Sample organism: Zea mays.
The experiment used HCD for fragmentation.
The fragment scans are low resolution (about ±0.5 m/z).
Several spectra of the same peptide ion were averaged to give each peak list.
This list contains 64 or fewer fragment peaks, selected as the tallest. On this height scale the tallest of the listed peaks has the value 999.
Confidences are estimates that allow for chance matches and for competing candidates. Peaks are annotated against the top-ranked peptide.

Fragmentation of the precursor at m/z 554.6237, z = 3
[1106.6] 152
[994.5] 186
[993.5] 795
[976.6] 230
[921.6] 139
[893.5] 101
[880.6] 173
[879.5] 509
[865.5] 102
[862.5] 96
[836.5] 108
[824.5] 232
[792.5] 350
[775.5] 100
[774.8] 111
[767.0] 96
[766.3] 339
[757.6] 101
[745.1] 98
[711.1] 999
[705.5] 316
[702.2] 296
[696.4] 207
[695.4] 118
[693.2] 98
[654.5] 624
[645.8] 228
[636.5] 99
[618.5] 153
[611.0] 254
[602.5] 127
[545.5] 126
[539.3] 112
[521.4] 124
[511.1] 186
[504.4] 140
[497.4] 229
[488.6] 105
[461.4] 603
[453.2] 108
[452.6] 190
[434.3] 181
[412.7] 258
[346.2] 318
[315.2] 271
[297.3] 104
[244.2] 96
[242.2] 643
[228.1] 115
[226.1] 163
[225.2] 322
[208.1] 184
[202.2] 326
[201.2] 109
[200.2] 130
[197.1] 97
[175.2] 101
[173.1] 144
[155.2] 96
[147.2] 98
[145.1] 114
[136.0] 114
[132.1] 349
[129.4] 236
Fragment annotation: 147.2 -> y1 | 504.4 -> y4 | 618.5 -> y5 | 705.5 -> y6 | 792.5 -> y7 | 879.5 -> y8 | 993.5 -> y9 | 497.4 -> y9++ | 1106.6 -> y10 | 611.0 -> y11++ | 654.5 -> y12++ | 711.1 -> y13++ | 242.2 -> b2 | 862.5 -> y8-NH3 | 976.6 -> y9-NH3 | 225.2 -> b2-NH3 | 539.3 -> b5-NH3 | 880.6 -> y8 isotope | 994.5 -> y9 isotope
Rank 1: LQLSNLNSSSNSNRK
Confidence: 0.99
Chemical formula: C66H116N24O26 | Theoretical neutral mass: 1660.8493 Da | Explained intensity: 45% | Order not fixed by the main ion series: L1-Q2, S12-R14